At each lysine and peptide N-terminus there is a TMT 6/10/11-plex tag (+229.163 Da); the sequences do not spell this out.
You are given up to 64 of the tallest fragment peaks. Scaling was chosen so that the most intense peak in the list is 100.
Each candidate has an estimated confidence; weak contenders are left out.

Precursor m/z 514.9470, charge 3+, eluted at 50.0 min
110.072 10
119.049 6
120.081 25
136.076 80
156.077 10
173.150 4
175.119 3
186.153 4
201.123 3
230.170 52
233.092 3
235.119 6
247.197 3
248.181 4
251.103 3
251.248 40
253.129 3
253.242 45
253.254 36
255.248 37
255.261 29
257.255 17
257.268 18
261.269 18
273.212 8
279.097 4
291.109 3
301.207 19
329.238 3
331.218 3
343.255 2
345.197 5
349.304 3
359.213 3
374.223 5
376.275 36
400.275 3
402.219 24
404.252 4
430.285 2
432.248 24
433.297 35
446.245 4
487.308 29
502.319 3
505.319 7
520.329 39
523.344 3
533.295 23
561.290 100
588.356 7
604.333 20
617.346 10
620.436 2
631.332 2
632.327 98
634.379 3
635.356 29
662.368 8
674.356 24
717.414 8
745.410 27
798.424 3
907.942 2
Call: AMEALYDSGK
Probability: 99%
Alternative assignments: none
Modifications: only the fixed ones; Mass error: +1.7 ppm; Matched intensity: 57%; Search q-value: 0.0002
Marked peaks: b3 at 561.29; b4 at 632.33; immonium Y at 136.08; whole tag at 230.17; y3 at 520.33; y1 at 376.28; y2 at 433.30; y4 at 635.36; b5 at 745.41; b2 at 432.25; a3 at 533.30; a4 at 604.33; b1 at 301.21; y4-H2O at 617.35; a5 at 717.41; a1 at 273.21; a2 at 404.25; int YD at 279.10; int YD-CO at 251.10; y5 at 798.42; y3-H2O at 502.32

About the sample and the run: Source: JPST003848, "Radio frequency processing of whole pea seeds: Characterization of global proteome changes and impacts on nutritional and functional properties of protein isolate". Species sampled: Lathyrus oleraceus subsp. oleraceus. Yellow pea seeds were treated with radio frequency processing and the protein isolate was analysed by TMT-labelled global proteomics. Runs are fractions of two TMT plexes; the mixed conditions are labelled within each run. Recorded for this sample: material: seed protein isolate. Peptides were generated by digestion with trypsin. Acquisition instrument: Q Exactive.